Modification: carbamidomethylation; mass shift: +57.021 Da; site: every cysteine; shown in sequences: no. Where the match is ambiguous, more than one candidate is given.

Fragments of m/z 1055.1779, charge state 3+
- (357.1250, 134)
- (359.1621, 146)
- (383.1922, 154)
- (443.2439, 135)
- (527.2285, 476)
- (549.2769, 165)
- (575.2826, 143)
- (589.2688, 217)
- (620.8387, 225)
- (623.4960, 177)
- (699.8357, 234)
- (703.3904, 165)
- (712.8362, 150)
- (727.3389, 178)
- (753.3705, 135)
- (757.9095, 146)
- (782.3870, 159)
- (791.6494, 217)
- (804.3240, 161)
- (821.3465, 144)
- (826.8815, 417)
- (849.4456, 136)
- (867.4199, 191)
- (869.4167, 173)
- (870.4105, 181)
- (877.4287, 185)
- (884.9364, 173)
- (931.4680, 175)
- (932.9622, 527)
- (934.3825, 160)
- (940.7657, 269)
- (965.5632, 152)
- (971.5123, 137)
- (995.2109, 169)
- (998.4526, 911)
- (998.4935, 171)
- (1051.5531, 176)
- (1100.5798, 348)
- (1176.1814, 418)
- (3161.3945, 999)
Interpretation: Q(-nh3)TFEVDTFKPFTVEIVDSVESYAEMLR (prob. 0.30)
Matched peaks: 549.2769 -> y9++, 699.8357 -> y12++, 712.8362 -> b12++, 753.3705 -> b13-H2O++, 782.3870 -> y6, 826.8815 -> b14++, 869.4167 -> y7, 932.9622 -> b16++, 934.3825 -> b8-NH3, 998.4526 -> y8

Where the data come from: Cleavage enzyme: trypsin. Tandem mass spectra were obtained on timsTOF Pro.